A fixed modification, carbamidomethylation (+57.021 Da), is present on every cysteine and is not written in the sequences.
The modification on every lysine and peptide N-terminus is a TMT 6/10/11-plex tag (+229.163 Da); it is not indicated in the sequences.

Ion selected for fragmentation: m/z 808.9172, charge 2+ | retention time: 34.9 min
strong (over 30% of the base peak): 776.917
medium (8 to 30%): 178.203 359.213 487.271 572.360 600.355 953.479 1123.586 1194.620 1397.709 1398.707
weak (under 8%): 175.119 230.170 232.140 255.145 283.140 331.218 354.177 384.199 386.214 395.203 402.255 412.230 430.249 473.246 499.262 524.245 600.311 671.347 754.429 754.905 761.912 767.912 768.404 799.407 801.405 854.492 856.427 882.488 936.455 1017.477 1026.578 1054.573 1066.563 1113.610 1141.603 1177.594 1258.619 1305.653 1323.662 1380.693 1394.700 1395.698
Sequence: EAGLPGQATSPM(ox)GR (confident)
Precursor mass error: +0.5 ppm | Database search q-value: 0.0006 | Protein: Atypical kinase COQ8A, mitochondrial (Coq8a, Q60936) | Residues whose order the peaks leave open: P5-G6, A8-T9, P11-M12
Fragment ions: 175.12 y1 | 230.17 intact tag | 232.14 y2 | 283.14 PGQ internal | 331.22 a1 | 354.18 PGQA internal | 359.21 b1 | 402.26 a2 | 412.23 y4-CH4SO | 430.25 b2 | 487.27 b3 | 499.26 y5-CH4SO | 572.36 a4 | 600.31 y6-CH4SO | 600.36 b4 | 671.35 y7-CH4SO | 754.43 b6 | 776.92 parent-CH4SO(2+) | 799.41 y8-CH4SO | 854.49 a7 | 856.43 y9-CH4SO | 882.49 b7 | 953.48 y10-CH4SO | 1017.48 y10 | 1026.58 a9 | 1054.57 b9 | 1066.56 y11-CH4SO | 1113.61 a10 | 1123.59 b10-H2O | 1141.60 b10 | 1194.62 y13-CH4SO | 1258.62 y13

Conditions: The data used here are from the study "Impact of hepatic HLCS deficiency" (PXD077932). Sample from Mus musculus. The protease used was trypsin. The fragmentation method was HCD, and the measurements were made on Orbitrap Fusion Lumos.